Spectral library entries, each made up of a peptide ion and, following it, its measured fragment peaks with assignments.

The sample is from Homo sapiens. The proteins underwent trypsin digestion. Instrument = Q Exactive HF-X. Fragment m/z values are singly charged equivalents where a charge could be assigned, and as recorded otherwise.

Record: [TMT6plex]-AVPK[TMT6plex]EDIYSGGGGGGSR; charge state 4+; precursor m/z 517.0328
110.072	0.27
115.050	0.04 int. GG
136.076	0.28 Imm-Y
158.093	0.04 y1-NH3
175.119	0.09 y1
230.171	0.25 tag ion
301.208	0.07 b1
319.174	0.02 y3
376.195	0.05 y4
376.277	0.11
400.277	0.07 b2
433.217	0.05 y5
474.241	0.03
475.346	0.06
484.323	0.03
490.238	0.06 y6
547.260	0.07 y7
552.311	0.04
576.393	0.11
580.306	0.05
586.341	0.11
604.281	0.10 y8
607.862	0.16
689.478	0.03
690.389	0.02
691.314	0.11 y9
699.390	0.07 int. PK[TMT6plex]ED
854.589	0.07 b4
944.542	0.02
984.635	0.03
1017.601	0.19
1026.674	0.04
1033.672	0.05
1098.659	1.00 b6
1211.743	0.13 b7
1242.713	0.22
1346.813	0.02 a8
1350.775	0.06
1374.809	0.02 b8
1549.927	0.14
Confidence in the match: 0.99

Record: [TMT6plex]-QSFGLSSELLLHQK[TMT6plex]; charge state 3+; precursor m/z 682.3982
101.071	0.07 Imm-Q
102.055	0.22 Imm-E
110.072	0.89 Imm-H
120.081	0.25 Imm-F
136.076	0.27
173.093	0.06
175.120	0.17
199.072	0.06
230.171	1.00 tag ion
248.182	0.16
251.152	0.12 int. LH
266.126	0.08 int. HQ
358.229	0.14 b1
376.277	0.69 y1
445.262	0.09 b2
487.309	0.20 y2-NH3
504.336	0.82 y2
592.331	0.10 b3
606.358	0.12
611.399	0.09
641.395	0.99 y3
646.914	0.07
649.353	0.43 b4
734.440	0.06 a5
754.480	0.27 y4
762.437	0.45 b5
849.470	0.31 b6
867.564	0.08 y5
900.481	0.07
918.490	0.06 b7-H2O
919.494	0.07 b7-H2O iso1
936.502	0.14 b7
1037.551	0.10 a8
1047.533	0.13 b8-H2O
1065.546	0.59 b8
1178.630	0.32 b9
1291.715	0.16 b10
1346.778	0.09
1363.807	0.36
2047.138	0.23
Confidence in the match: 0.99